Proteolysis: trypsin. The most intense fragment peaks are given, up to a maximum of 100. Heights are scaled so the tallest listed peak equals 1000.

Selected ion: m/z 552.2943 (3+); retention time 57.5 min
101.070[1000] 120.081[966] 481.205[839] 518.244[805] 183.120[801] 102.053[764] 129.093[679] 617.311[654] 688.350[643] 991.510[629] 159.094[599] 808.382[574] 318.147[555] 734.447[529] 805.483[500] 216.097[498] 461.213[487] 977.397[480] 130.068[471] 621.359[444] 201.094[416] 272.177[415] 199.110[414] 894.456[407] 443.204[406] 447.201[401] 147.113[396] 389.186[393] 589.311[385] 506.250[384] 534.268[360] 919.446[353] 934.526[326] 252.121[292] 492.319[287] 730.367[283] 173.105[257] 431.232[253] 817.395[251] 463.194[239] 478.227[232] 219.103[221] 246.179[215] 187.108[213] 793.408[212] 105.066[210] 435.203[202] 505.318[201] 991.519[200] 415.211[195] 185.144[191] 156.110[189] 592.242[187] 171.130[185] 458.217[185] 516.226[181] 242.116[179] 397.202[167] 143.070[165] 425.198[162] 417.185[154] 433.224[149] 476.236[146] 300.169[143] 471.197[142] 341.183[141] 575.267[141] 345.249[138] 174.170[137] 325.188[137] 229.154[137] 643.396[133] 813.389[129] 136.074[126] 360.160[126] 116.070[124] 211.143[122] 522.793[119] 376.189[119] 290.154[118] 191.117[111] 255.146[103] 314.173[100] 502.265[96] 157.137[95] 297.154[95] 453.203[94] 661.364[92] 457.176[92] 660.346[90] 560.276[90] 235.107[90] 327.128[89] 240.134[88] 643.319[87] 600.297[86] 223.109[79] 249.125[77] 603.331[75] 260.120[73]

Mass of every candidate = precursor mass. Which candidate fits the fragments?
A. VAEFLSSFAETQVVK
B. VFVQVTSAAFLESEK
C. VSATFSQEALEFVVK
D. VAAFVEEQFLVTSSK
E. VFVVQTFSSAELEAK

Option C, VSATFSQEALEFVVK. Matching the b and y ions to the spectrum gives 3 for A, 2 for B, 9 for C, 1 for D and 3 for E.

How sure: almost certain, 99%
Fragment matches:
101.070,imm Q
120.081,imm F
147.113,y(1)
187.108,b(2)
229.154,y(2)-NH3
240.134,b(3)-H2O
246.179,y(2)
341.183,b(4)-H2O
345.249,y(3)
492.319,y(4)
522.793,y(9)-H2O++
621.359,y(5)
734.447,y(6)
805.483,y(7)
934.526,y(8)